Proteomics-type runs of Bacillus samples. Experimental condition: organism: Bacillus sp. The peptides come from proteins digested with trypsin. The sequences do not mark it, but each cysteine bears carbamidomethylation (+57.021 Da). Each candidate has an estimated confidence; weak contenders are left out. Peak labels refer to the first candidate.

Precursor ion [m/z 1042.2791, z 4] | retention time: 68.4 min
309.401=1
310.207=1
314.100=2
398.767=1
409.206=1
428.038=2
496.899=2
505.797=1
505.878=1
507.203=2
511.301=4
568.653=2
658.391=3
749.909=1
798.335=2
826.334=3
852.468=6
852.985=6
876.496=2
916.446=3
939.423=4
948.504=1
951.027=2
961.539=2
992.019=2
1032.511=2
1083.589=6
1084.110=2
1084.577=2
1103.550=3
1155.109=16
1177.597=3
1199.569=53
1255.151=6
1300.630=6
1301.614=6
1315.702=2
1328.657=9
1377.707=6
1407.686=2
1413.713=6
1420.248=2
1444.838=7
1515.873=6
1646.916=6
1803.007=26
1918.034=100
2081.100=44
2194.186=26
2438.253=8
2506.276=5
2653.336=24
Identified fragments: [(1918.03, "b18"), (1199.57, "y10"), (2081.10, "b19"), (1803.01, "b17"), (2194.19, "b20"), (1155.11, "b21^2+"), (2438.25, "b22"), (1444.84, "b13"), (1646.92, "b15"), (852.47, "b16^2+"), (1413.71, "y12"), (1300.63, "y11"), (1515.87, "b14"), (511.30, "y4"), (916.45, "y7"), (568.65, "b16^3+"), (876.50, "b8")]
Sequences that fit:
1. ARIGHIVEARVLEAMGVDYIDESEVLTPADEEFHLNK | fairly high
Theoretical neutral mass: 4165.0790 Da | Error: +2.0 ppm | Explained intensity: 73% | Bond coverage: 16 of 36 | Precursor neutral mass: 4165.087 Da | Order not shown by the fragments: A1-E8, A9-E13, S23-V25, P28-D30, E31-F33, H34-K37